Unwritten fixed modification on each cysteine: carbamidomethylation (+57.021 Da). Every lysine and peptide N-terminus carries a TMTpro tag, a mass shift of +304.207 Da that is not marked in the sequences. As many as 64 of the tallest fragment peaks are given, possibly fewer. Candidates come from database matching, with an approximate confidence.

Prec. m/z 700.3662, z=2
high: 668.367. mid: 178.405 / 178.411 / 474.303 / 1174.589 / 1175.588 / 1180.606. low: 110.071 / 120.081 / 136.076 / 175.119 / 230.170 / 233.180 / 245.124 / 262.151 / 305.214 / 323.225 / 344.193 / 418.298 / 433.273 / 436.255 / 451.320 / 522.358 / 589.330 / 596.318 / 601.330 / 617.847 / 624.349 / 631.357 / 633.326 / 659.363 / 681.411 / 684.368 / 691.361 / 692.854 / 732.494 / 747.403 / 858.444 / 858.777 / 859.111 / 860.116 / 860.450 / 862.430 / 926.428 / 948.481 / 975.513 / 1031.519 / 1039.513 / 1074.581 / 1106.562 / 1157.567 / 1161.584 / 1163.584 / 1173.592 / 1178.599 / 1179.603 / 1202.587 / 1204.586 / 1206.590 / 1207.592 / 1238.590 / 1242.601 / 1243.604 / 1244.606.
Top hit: M(+15.99)MLDDIVSR (55%); alternatively MM(+15.99)LDDIVSR (40%)
From protein: Far upstream element-binding protein 2 (KHSRP, Q92945)
Residues: 206-214
Species: Homo sapiens
Observed mass: 1398.718 Da
Fragment matches (first sequence): y1 (175.119) | y2 (262.151) | y4 (474.303) | y5 (589.330) | y8 (948.481) | b5 (926.428) | b6 (1039.513) | y2-NH3 (245.124) | y3-NH3 (344.193) | b4-CH4SO (747.403) | b5-CH4SO (862.430) | b6-CH4SO (975.513) | b7-CH4SO (1074.581) | b8-H2O (1207.592) | prec-CH4SO++ (668.367) | prec-H2O++ (691.361) | cleaved tag (305.214)

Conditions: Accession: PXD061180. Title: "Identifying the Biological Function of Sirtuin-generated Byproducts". Organism of origin: Homo sapiens. Proteins were digested with trypsin. These are HCD spectra acquired on Orbitrap Fusion Lumos.